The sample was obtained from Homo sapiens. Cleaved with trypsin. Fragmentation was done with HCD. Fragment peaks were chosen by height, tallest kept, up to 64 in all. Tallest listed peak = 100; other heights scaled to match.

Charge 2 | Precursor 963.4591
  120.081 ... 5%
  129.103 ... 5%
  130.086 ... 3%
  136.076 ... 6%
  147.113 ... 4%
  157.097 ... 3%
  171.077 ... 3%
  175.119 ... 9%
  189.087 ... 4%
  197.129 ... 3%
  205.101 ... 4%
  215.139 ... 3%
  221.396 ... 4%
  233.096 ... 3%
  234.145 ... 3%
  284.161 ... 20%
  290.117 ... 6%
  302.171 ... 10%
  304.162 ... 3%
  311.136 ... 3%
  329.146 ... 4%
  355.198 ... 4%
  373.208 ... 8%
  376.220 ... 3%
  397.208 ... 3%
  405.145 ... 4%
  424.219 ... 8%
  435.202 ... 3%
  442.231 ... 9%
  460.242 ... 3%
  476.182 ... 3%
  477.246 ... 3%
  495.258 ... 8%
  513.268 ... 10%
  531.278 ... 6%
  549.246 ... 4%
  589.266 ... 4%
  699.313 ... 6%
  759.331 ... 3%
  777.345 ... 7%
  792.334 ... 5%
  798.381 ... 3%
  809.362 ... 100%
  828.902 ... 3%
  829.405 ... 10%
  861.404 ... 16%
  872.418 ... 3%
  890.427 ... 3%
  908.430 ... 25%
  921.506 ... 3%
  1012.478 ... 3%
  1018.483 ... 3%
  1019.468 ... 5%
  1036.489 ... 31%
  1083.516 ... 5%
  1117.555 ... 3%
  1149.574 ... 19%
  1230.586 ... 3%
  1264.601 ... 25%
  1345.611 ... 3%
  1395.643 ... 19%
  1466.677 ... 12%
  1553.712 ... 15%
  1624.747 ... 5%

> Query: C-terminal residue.
Arginine, i.e. R.

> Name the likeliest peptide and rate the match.
STLASAMDIQVPYNMER
Est. probability: 0.99

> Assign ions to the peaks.
175.119 -> y1 | 304.162 -> y2 | 435.202 -> y3 | 549.246 -> y4 | 809.362 -> y6 | 908.430 -> y7 | 1036.489 -> y8 | 1149.574 -> y9 | 1264.601 -> y10 | 1395.643 -> y11 | 1466.677 -> y12 | 1553.712 -> y13 | 1624.747 -> y14 | 189.087 -> b2 | 302.171 -> b3 | 373.208 -> b4 | 460.242 -> b5 | 531.278 -> b6 | 777.345 -> b8 | 890.427 -> b9 | 1018.483 -> b10 | 1117.555 -> b11 | 792.334 -> y6-NH3 | 1019.468 -> y8-NH3 | 171.077 -> b2-H2O | 284.161 -> b3-H2O | 355.198 -> b4-H2O | 442.231 -> b5-H2O | 513.268 -> b6-H2O | 759.331 -> b8-H2O | 872.418 -> b9-H2O | 197.129 -> int VP | 215.139 -> int TL | 290.117 -> int SAM | 405.145 -> int SAMD | 136.076 -> immonium Y

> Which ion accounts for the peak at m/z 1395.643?
The annotation at m/z 1395.643 is y11, which stands for the last 11 residues (MDIQVPYNMER), charge 1+.

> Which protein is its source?
Threonine synthase-like 2 (THNSL2, Q86YJ6), residues 308 to 324.

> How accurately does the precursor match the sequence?
Calculation gives m/z 963.4584, hence an error of +0.7 ppm.